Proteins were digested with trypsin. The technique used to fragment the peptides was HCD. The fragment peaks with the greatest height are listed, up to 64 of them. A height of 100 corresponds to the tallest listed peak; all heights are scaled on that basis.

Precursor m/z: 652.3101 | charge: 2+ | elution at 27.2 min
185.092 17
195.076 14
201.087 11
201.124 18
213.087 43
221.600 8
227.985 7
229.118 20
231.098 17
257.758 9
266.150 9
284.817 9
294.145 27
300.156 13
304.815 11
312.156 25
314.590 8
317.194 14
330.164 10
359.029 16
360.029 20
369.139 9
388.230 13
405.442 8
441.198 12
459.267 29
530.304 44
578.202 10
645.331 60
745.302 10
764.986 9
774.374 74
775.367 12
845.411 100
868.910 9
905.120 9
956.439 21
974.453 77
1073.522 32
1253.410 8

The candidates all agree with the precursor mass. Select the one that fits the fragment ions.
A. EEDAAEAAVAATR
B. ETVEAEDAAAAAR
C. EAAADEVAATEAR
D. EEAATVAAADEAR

Option B: ETVEAEDAAAAAR.

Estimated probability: 0.99
What each peak is: int EA = 201.087; int TV = 201.124; b2-H2O = 213.087; int VE = 229.118; b2 = 231.098; int VEA = 300.156; b3-H2O = 312.156; y3 = 317.194; b3 = 330.164; y4 = 388.230; b4-H2O = 441.198; y5 = 459.267; y6 = 530.304; y7 = 645.331; y8 = 774.374; y9 = 845.411; y10-H2O = 956.439; y10 = 974.453; y11 = 1073.522